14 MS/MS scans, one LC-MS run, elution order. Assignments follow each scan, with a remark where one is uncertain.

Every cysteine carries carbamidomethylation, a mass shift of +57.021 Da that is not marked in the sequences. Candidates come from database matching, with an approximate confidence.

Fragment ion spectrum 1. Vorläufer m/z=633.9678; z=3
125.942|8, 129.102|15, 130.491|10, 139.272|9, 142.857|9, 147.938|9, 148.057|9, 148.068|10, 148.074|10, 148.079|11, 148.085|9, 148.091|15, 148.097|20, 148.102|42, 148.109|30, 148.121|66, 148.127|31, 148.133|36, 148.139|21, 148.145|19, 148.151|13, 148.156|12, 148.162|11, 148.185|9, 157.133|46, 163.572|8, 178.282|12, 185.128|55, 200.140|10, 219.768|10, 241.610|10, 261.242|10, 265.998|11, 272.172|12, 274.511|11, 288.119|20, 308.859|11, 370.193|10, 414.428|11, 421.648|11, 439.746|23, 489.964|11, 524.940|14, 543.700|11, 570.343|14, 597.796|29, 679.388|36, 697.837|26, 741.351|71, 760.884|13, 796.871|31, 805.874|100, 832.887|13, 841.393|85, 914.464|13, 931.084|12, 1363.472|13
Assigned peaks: none made
Plausible peptides: no confident match

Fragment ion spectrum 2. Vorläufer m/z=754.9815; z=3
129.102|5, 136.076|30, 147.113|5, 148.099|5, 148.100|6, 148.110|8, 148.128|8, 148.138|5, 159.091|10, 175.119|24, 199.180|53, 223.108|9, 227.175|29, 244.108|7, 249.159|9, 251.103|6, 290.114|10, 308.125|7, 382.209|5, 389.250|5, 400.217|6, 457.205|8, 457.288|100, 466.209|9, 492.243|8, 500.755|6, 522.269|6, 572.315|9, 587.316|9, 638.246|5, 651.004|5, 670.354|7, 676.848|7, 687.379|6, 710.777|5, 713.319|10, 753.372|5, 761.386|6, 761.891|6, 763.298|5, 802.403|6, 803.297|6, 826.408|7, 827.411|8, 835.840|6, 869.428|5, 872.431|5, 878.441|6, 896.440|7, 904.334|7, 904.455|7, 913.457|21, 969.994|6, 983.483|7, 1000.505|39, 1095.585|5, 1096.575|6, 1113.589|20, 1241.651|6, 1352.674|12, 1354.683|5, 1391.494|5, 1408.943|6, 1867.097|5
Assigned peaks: none made
Plausible peptides: unknown

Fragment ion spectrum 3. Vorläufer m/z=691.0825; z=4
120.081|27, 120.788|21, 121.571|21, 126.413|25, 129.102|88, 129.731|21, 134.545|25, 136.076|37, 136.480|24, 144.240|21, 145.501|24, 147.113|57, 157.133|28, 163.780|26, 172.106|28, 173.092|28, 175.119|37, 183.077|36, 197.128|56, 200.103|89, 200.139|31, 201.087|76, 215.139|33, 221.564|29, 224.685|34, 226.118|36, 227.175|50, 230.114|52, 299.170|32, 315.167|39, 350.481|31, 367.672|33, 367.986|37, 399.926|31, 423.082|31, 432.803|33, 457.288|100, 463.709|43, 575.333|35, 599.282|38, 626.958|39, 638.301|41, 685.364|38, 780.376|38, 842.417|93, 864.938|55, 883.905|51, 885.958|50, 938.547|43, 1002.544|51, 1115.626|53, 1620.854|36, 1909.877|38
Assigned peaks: none made
Plausible peptides: no peptide assigned

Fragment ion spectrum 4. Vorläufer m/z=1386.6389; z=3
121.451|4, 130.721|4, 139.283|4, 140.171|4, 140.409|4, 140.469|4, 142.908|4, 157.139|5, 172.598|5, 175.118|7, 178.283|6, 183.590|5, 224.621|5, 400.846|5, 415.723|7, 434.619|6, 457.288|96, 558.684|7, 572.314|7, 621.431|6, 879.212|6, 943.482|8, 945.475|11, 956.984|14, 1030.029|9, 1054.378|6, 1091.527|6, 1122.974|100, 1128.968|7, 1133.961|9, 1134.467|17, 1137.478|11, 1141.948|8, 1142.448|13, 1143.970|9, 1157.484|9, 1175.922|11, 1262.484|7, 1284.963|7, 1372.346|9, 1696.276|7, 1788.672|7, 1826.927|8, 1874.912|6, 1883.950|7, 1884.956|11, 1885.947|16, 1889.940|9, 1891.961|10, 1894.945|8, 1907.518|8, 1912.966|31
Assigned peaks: none made
Plausible peptides: no confident match

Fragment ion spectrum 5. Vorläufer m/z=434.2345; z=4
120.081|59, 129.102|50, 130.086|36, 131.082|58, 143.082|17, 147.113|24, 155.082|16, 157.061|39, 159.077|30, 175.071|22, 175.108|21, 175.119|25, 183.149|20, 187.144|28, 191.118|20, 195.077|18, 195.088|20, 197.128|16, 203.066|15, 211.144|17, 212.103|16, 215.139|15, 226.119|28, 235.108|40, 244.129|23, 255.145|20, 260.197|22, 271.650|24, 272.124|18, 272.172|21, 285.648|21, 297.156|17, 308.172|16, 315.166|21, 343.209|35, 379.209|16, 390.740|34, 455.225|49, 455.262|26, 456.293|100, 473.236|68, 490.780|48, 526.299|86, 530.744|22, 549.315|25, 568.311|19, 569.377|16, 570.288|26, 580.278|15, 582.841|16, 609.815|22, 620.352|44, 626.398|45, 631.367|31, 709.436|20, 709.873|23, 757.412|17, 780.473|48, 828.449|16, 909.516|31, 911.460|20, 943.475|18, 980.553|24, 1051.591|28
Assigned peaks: y1-H2O at 129.10 | y1-NH3 at 130.09 | y1 at 147.11 | a2 at 187.14 | b2-H2O at 197.13 | b2 at 215.14 | y2 at 260.20 | y11 2+ at 609.82 | y13 2+ at 709.87 | y8 at 911.46
Plausible peptides:
#1 ITTSLGHIDDNHAVIK 90%
Modified residues: none | Error: -1.1 ppm | Taxon: Escherichia coli

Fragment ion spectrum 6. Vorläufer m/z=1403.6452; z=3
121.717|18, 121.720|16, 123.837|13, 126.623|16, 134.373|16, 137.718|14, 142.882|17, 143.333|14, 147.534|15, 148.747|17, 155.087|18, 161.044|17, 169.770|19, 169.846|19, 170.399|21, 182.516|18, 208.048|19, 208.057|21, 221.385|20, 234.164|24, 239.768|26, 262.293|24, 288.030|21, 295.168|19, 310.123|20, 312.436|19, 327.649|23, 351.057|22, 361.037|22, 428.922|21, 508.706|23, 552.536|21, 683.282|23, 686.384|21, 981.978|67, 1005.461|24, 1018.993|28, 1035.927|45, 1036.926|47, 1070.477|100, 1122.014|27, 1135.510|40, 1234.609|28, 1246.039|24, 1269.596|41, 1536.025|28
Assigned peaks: none made
Plausible peptides: no reliable match

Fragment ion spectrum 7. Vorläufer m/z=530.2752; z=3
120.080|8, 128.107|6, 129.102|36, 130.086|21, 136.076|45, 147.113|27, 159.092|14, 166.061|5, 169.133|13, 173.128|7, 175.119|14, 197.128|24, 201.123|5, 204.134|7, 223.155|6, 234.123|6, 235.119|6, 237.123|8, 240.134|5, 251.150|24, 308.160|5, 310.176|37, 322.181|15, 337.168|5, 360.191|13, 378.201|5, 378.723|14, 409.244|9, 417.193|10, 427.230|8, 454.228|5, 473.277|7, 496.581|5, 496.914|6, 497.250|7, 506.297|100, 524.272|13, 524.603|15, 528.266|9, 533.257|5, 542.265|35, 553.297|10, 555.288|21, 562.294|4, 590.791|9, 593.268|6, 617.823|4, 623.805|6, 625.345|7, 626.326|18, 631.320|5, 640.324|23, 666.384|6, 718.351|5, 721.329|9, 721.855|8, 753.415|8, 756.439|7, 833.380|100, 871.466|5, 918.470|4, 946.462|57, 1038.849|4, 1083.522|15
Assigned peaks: none made
Plausible peptides: no confident match

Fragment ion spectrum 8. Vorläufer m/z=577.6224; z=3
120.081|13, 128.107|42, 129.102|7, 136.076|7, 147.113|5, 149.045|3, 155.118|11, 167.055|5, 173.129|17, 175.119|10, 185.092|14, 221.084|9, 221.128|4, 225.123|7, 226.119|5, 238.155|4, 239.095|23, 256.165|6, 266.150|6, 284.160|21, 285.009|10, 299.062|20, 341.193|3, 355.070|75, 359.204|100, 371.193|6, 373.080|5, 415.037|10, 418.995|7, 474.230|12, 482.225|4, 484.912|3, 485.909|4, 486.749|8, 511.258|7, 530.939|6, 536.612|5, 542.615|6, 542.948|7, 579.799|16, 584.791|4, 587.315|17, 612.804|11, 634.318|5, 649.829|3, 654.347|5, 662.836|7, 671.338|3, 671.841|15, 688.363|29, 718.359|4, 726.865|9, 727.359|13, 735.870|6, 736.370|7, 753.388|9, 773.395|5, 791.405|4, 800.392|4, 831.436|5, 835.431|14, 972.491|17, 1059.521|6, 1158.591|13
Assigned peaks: none made
Plausible peptides: no peptide assigned

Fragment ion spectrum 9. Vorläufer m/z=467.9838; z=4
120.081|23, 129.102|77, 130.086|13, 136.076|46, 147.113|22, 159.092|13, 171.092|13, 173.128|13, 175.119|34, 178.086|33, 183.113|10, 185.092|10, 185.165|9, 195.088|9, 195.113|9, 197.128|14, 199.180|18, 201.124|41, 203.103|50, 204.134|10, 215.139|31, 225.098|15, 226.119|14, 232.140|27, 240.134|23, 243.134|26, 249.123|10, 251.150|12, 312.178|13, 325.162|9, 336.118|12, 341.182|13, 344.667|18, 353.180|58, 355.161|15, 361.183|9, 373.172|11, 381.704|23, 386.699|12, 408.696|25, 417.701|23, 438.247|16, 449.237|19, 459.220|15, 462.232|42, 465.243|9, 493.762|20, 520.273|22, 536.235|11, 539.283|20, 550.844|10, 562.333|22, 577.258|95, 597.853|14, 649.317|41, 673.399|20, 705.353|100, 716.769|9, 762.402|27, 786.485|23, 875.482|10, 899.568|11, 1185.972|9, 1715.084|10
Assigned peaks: none made
Plausible peptides: unknown

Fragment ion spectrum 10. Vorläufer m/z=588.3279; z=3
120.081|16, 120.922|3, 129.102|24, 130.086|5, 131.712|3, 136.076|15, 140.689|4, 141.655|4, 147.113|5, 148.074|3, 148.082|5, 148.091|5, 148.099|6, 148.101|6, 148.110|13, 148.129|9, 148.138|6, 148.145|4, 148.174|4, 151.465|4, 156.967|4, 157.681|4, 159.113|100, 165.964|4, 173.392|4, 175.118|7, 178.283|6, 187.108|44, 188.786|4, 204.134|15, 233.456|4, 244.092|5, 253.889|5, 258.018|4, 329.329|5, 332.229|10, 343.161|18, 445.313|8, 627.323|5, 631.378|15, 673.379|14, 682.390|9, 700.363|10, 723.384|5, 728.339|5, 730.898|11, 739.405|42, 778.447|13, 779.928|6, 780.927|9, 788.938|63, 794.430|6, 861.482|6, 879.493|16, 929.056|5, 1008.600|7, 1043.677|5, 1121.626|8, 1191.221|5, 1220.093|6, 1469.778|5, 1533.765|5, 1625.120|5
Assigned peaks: immonium F at 120.08 | y1-H2O at 129.10 | y1-NH3 at 130.09 | y1 at 147.11 | a2 at 159.11 | b2 at 187.11 | y2 at 204.13 | int DQ at 244.09 | y3 at 332.23 | int VDQ at 343.16 | y4 at 445.31 | y6 at 631.38 | y12-NH3 2+ at 673.38 | y13 2+ at 739.41 | y7 at 778.45 | y14-H2O 2+ at 779.93 | y14 2+ at 788.94 | y8-H2O at 861.48 | y8 at 879.49 | y10 at 1121.63
Plausible peptides:
#1 SVVDQINKTFGELKGK 99%
Modified residues: none | Error: -0.4 ppm | Taxon: Escherichia coli

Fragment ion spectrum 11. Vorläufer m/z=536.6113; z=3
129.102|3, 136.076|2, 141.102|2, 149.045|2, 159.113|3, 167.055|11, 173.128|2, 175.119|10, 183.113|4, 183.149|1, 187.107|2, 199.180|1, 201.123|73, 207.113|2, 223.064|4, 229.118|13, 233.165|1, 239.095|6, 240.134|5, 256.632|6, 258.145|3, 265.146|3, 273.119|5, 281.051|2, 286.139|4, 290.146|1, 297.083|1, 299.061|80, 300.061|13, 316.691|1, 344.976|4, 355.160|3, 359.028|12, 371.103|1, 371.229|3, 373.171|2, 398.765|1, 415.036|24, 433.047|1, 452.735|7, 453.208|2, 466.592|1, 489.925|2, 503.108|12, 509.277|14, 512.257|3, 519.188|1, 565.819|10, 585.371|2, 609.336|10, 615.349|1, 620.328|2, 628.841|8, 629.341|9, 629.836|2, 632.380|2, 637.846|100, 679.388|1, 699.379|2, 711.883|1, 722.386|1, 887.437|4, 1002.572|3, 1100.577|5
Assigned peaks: none made
Plausible peptides: none found

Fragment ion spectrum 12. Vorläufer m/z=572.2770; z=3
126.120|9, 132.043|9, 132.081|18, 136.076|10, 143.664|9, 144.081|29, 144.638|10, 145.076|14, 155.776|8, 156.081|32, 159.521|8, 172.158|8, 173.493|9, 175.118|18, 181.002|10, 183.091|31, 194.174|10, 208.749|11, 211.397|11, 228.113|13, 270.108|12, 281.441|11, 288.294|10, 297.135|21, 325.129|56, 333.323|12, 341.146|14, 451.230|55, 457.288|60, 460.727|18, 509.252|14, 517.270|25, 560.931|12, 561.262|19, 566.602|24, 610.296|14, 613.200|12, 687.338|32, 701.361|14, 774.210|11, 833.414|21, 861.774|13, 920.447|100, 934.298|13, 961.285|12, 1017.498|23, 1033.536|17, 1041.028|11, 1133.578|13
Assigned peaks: none made
Plausible peptides: unknown

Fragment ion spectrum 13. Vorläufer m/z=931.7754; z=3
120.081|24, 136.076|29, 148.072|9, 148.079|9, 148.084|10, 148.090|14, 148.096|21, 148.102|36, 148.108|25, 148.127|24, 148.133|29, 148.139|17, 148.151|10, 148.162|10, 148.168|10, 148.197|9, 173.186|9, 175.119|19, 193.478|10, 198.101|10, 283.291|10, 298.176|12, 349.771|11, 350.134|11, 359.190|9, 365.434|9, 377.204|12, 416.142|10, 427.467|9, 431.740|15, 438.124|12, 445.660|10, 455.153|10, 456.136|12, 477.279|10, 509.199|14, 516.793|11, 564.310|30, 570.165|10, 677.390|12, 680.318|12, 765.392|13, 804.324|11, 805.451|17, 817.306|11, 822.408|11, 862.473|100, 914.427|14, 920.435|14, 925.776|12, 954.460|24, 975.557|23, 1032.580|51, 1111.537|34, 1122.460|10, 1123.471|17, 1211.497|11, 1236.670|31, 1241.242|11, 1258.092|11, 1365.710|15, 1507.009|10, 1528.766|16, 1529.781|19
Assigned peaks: none made
Plausible peptides: no confident match

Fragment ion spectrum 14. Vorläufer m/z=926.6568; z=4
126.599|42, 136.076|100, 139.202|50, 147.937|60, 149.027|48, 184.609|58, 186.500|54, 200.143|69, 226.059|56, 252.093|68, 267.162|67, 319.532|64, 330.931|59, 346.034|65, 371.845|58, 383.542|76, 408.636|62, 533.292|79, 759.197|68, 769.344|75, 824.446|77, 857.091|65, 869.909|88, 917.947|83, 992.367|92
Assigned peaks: none made
Plausible peptides: none found

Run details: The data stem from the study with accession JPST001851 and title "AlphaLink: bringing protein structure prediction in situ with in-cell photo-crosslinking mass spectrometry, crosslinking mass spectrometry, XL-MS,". The sample was taken from Escherichia coli. Conditions of this sample: run type: fraction series; strain: K12; material: cells; treatment: photo-leucine labelling and in-cell UV crosslinking; dose: 0.75 mM photo-leucine; time: 22 h growth; medium: M9 minimal medium with 0.2% glucose; extract: membrane fraction, crosslinked peptides enriched by SCX and SEC; fraction: SCX20_SEC10. Digestion was done with trypsin. Source instrument: Orbitrap Fusion Lumos.